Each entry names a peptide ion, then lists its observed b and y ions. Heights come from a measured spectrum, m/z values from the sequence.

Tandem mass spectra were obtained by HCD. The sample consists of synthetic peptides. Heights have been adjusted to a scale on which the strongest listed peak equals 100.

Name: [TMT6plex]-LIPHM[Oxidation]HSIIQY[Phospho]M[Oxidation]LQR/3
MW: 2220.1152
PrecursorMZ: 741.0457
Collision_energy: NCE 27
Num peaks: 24
175.119 28 y1
303.178 7 y2
343.254 10 b1
345.729 24 b4 2+
416.262 5 y3
419.246 40 b5 2+
456.338 31 b2
487.776 57 b6 2+
524.238 4 y7 2+
531.292 63 b7 2+
587.834 44 b8 2+
644.376 43 b9 2+
690.450 33 b4
692.826 43 y10 2+
708.405 100 b10 2+
766.344 38 y11 2+
806.327 15 y5
829.920 5 b11 2+
837.485 22 b5
934.385 20 y6
1047.469 54 y7
1160.553 27 y8
1247.585 26 y9
1384.644 5 y10

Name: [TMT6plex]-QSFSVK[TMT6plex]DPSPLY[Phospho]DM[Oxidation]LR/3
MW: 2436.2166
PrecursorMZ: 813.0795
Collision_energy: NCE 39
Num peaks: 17
120.081 1 immonium F
175.119 22 y1
288.203 8 y2
358.229 19 b1
435.238 5 y3
445.261 9 b2
568.347 11 b6 2+
592.329 6 b3
625.861 100 b7 2+
674.387 1 b8 2+
679.361 9 b4
717.903 12 b9 2+
778.430 6 b5
822.972 3 b11 2+
1002.000 2 b13 2+
1187.517 2 y9
1250.714 2 b7

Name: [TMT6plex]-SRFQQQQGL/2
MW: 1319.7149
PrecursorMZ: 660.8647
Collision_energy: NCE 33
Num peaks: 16
132.102 8 y1
189.123 11 y2
317.182 12 y3
374.719 8 b4 2+
438.748 18 b5 2+
445.241 3 y4
473.303 8 b2
502.777 45 b6 2+
566.807 100 b7 2+
573.299 4 y5
595.317 53 b8 2+
620.372 4 b3
748.430 8 b4
876.489 8 b5
1004.547 12 b6
1132.606 2 b7

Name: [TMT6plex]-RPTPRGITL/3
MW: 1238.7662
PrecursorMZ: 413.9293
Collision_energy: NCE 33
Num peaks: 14
132.102 100 y1
193.639 92 b1 2+
233.150 89 y2
280.182 11 y5 2+
292.690 14 b3 2+
386.271 16 b1
403.255 5 y4
419.266 14 b5 2+
427.758 8 y8 2+
447.777 30 b6 2+
504.319 11 b7 2+
554.843 14 b8 2+
656.409 41 y6
854.509 38 y8

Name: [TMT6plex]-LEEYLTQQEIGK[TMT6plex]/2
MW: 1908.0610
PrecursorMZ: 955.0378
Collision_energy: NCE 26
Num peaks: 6
376.276 50 y1
433.297 100 y2
546.381 50 y3
601.339 50 b3
877.487 50 b5
1032.589 50 y7